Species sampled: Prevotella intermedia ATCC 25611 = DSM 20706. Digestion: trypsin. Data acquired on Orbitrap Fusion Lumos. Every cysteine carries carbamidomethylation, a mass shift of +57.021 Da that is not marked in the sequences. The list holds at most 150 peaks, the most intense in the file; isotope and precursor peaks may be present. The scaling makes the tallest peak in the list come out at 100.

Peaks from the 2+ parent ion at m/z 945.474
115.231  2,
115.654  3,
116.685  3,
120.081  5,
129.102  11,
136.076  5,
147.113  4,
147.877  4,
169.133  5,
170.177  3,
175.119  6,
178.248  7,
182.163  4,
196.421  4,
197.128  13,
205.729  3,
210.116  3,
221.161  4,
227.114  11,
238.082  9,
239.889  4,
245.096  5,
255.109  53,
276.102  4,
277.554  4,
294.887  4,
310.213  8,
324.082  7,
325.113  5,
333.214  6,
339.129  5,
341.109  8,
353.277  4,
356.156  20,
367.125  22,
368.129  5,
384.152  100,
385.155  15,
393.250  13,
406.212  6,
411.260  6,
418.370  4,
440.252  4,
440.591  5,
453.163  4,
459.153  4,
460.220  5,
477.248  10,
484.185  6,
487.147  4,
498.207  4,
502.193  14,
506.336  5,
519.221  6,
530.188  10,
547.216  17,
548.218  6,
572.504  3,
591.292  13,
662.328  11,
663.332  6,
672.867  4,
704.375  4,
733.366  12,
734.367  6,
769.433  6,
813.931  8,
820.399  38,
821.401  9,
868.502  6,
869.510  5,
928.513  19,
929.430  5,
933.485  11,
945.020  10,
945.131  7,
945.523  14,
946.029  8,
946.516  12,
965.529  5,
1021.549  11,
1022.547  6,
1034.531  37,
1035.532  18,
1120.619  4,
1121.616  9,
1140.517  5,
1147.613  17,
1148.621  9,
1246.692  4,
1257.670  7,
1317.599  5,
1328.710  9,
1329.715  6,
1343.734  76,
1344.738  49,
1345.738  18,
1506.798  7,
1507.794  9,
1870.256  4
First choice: [+26.0157]-NNEYPVITISAANAQMK
Probability: 85%
Mods: an acetaldehyde adduct on the N-terminus
Calculated mass: 1888.9353 Da
Cleavages seen: 14 of 16
Neutral mass: 1888.933 Da
Residues whose order the peaks leave open: N1-N2, Q15-M16
Fragment ions: y1 +K at 147.11; y3 +QM at 406.21; y4 +A at 477.25; y5 +N at 591.29; y6 +A at 662.33; y7 +A at 733.37; y8 +S at 820.40; y9 +I at 933.49; y10 +T at 1034.53; y11 +I at 1147.61; y12 +V at 1246.69; y13 +P at 1343.73; y14 +Y at 1506.80; b2 +[+26.0157]-NN at 255.11; b3 +E at 384.15; b4 +Y at 547.22; y1-H2O at 129.10; y4-NH3 at 460.22; b2-NH3 at 238.08; b3-NH3 at 367.13; b4-NH3 at 530.19; a2 at 227.11; a3 at 356.16; a4 at 519.22; int(PV-CO) at 169.13; int(PV) at 197.13; int(PVI) at 310.21; int(PVIT) at 411.26; imm Y at 136.08; b3-NH3 isotope at 368.13; b3 isotope at 385.16; b4 isotope at 548.22; y6 isotope at 663.33; y7 isotope at 734.37; y8 isotope at 821.40; y10 isotope at 1035.53; y11 isotope at 1148.62; y13 isotope at 1344.74; y13 2nd isotope at 1345.74; y14 isotope at 1507.79